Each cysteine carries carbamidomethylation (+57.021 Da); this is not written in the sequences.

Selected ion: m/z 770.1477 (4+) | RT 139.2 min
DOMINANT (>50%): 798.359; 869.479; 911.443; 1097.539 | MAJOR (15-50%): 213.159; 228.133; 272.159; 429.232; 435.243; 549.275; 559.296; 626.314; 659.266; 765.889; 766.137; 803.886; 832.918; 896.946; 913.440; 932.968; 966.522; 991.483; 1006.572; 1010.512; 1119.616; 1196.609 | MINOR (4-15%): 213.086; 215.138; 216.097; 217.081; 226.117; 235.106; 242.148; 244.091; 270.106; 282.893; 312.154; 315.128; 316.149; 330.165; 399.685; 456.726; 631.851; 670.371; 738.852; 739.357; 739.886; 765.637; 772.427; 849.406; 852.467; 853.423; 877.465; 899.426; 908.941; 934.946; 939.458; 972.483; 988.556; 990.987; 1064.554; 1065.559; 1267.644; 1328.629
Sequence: QVLTQRPVTWATDADQAVSVIGDHQWR (90%)
Modifications: none | Precursor error: +4.5 ppm | Explained intensity: 42% | Protein: Galactocerebrosidase (GALC, A0A671XEL4) | Precursor neutral mass: 3076.562 Da | Residues whose order the peaks leave open: Q1-V2, L3-W10, T12-Q16, G22-D23, H24-R27
Marked peaks:
y4 626.314
y6 798.359
y6++ 399.685
y7 911.443
y8 1010.512
y9 1097.539
y9++ 549.275
y10 1196.609
y11 1267.644
y16++ 899.426
y17++ 934.946
b2 228.133
b9-NH3 1006.572
b11-H2O++ 631.851
b13-H2O++ 739.886
b15-H2O++ 832.918
b16-H2O++ 896.946
b17-NH3++ 932.968
prec-H2O++++ 765.637
prec-NH3++++ 765.889
int. ADQ 315.128
prec-NH3++++ M+1 766.137

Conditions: This sample is of Sparus aurata origin. Recorded for this sample: material: skin mucus; treatment: hypoxia. Digestion of the proteins employed trypsin. The instrument in this experiment was Q Exactive.